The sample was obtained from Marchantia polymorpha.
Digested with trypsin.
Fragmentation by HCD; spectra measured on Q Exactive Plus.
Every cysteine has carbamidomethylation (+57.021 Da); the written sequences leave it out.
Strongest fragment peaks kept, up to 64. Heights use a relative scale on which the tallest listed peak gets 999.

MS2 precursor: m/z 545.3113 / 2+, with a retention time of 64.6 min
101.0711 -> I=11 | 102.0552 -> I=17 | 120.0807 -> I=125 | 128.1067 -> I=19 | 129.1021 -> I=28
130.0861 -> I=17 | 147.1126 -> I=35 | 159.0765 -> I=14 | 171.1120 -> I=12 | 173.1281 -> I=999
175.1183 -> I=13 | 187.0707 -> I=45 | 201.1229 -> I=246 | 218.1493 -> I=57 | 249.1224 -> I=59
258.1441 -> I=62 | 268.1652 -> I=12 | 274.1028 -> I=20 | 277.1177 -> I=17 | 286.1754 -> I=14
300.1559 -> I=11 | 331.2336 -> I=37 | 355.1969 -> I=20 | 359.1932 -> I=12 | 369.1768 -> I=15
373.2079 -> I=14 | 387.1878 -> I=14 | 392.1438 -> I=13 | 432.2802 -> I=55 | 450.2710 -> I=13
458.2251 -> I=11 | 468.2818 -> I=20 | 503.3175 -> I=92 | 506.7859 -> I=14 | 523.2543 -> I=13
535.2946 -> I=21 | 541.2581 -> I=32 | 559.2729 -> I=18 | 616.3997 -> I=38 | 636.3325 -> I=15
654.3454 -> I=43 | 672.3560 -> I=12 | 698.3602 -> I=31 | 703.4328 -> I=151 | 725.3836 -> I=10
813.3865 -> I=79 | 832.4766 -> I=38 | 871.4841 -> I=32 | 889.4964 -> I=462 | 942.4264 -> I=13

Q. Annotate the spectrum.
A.
147.1126,y1 +K
218.1493,y2 +A
331.2336,y3 +I
432.2802,y4 +T
503.3175,y5 +A
616.3997,y6 +I
703.4328,y7 +S
832.4766,y8 +E
889.4964,y9 +G
201.1229,b2 +SL
258.1441,b3 +G
387.1878,b4 +E
129.1021,y1-H2O
130.0861,y1-NH3
871.4841,y9-H2O
369.1768,b4-H2O
173.1281,a2
359.1932,a4
159.0765,internal-GE-CO
171.1120,internal-LG
187.0707,internal-GE
268.1652,internal-IAT-H2O
274.1028,internal-GES
286.1754,internal-IAT
300.1559,internal-LGE
373.2079,internal-SIAT
102.0552,imm E

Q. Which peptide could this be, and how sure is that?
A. SLGESIATIAK, fairly confident, 90% or TVGPLRSFGR, doubtful, 5%
More than one peptide fits the precursor and some of the fragments.

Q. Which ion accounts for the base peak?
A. The ion a2 gives the peak at m/z 173.1281; it corresponds to the first 2 residues (SL), charge 1+, minus CO.